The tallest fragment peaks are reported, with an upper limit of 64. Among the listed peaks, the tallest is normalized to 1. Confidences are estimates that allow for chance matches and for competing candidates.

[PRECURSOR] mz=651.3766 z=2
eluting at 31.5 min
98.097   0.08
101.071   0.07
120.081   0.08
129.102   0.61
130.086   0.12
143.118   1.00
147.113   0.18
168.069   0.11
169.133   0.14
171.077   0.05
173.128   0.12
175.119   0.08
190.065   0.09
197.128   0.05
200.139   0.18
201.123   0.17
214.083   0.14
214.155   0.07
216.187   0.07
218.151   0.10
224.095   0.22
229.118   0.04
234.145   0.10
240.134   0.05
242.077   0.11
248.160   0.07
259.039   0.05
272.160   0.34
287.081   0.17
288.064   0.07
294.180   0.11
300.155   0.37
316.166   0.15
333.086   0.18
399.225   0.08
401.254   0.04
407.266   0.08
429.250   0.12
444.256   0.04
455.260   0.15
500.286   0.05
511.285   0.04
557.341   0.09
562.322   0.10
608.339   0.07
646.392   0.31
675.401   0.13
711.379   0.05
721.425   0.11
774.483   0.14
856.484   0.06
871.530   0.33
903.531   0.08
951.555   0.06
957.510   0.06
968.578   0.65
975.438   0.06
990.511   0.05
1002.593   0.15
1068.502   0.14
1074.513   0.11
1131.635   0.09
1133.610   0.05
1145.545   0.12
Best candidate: (cam)-IEVEKPFAIAK
Estimated probability: 0.85
Chemical formula: C61H100N14O17 | Theoretical neutral mass: 1300.7391 Da | Explained intensity: 47% | Bond coverage: 7 of 10 | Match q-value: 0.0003 | Source protein: Peptidyl-prolyl cis-trans isomerase B (Ppib, P24369) | Residues: 205-215 | Protein's organism: Mus musculus | Observed mass: 1300.739 Da
Fragment ions:
120.08 immonium F
129.10 y1-H2O+
130.09 y1-NH3+
143.12 a1+
147.11 y1+
200.14 y2-H2O+
201.12 y2-NH3+
218.15 y2+
272.16 a2+
300.16 b2+
316.17 internal-PFA
399.23 b3+
429.25 internal-PFAI
500.29 internal-PFAIA
646.39 y6+
774.48 y7+
903.53 y8+
1002.59 y9+
1131.64 y10+

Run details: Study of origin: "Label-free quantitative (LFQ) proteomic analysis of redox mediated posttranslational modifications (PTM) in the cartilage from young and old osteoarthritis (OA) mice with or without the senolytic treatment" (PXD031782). The sample was sourced from Mus musculus. Experimental condition: strain: C57BL/6; material: knee joint cartilage; health: osteoarthritis (anterior cruciate ligament transection). The proteins underwent trypsin digestion. Mass spectrometer: Q Exactive HF.